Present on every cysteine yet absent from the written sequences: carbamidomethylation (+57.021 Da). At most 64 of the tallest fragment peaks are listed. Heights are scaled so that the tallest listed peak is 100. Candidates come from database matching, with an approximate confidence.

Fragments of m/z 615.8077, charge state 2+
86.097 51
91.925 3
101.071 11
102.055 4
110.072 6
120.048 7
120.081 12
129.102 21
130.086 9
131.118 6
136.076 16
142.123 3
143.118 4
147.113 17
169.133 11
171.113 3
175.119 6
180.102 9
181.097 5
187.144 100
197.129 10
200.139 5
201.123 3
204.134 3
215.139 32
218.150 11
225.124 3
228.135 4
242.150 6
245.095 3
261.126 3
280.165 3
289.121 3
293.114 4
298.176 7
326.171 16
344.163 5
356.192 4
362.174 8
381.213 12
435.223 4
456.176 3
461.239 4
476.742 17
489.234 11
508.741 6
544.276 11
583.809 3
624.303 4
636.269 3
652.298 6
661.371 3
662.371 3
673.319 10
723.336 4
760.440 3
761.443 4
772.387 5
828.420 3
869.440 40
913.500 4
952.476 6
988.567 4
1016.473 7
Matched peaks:
147.113,y1 +K
218.150,y2 +A
381.213,y3 +Y
544.276,y4 +Y
673.319,y5 +E
772.387,y6 +V
869.440,y7 +P
435.223,y7 2+
1016.473,y8 +M[Oxidation]
508.741,y8 2+
215.139,b2 +TL
362.174,b3 +M[Oxidation]
129.102,y1-H2O
130.086,y1-NH3
200.139,y2-H2O
201.123,y2-NH3
952.476,y8-CH4SO
476.742,y8-CH4SO 2+
197.129,b2-H2O
298.176,b3-CH4SO
344.163,b3-H2O
187.144,a2
583.809,parent-CH4SO 2+
245.095,int(M[Oxidation]P)
261.126,int(LM[Oxidation])
293.114,int(EY)
326.171,int(PVE)
456.176,int(EYY)
489.234,int(PVEY)
652.298,int(PVEYY)
723.336,int(PVEYYA)
86.097,immonium L/I
102.055,immonium E
136.076,immonium Y
Interpretation: TLM[Oxidation]PVEYYAK (confidence 0.99)
Mods: oxidation on M3; Elemental formula: C57H87N11O17S; Theoretical neutral mass: 1229.6002 Da; Error: +0.5 ppm; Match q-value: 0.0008; Protein: Uracil phosphoribosyltransferase (upp, B5Y8G7); Location: 105-114; Neutral mass: 1229.601 Da; Residues the ladder does not order: T1-L2

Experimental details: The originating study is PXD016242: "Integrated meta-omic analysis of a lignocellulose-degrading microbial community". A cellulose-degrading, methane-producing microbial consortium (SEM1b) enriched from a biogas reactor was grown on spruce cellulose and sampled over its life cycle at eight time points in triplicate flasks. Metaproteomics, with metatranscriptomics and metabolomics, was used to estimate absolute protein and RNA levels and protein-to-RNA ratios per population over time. Digestion enzyme: trypsin. Fragment spectra were generated by HCD and measured on Q Exactive.